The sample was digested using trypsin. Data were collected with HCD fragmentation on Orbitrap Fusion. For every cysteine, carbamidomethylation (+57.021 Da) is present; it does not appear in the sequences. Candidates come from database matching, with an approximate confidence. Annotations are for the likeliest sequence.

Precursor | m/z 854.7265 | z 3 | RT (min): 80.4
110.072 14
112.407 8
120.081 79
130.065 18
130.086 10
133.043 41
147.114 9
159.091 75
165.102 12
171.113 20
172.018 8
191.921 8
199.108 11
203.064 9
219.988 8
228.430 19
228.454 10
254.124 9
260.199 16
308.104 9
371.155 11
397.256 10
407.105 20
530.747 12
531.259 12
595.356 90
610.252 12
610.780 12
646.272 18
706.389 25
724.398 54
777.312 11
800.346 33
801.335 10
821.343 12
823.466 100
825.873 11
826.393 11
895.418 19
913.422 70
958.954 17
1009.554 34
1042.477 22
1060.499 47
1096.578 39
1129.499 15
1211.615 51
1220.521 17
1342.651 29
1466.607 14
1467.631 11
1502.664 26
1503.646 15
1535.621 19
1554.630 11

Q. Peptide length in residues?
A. The peptide has 23 residues.

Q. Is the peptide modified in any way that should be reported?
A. The answer is no.

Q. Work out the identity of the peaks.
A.
147.114: y(1) +K
260.199: y(2) +L
397.256: y(3) +H
595.356: y(5) +PT
724.398: y(6) +E
823.466: y(7) +V
1009.554: y(8) +W
1096.578: y(9) +S
1211.615: y(10) +D
1342.651: y(11) +M
1502.664: y(12) +C
958.954: y(16)(2+)
199.108: b(2) +TP
646.272: b(7)
800.346: b(9) +PG
913.422: b(10) +L
1060.499: b(11) +F
1220.521: b(12) +C
1466.607: b(14) +MD
130.086: y(1)-NH3
706.389: y(6)-H2O
895.418: b(10)-H2O
1042.477: b(11)-H2O
1535.621: b(15)-H2O
171.113: a(2)
308.104: int FC
371.155: int PGTD
407.105: int CMD
110.072: imm H
120.081: imm F
133.043: imm C(cam)
159.091: imm W

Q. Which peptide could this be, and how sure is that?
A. TPGTDSSPGLFCMDSWVEPTHLK
Est. probability: 0.98

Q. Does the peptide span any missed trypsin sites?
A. Missed cleavages: none.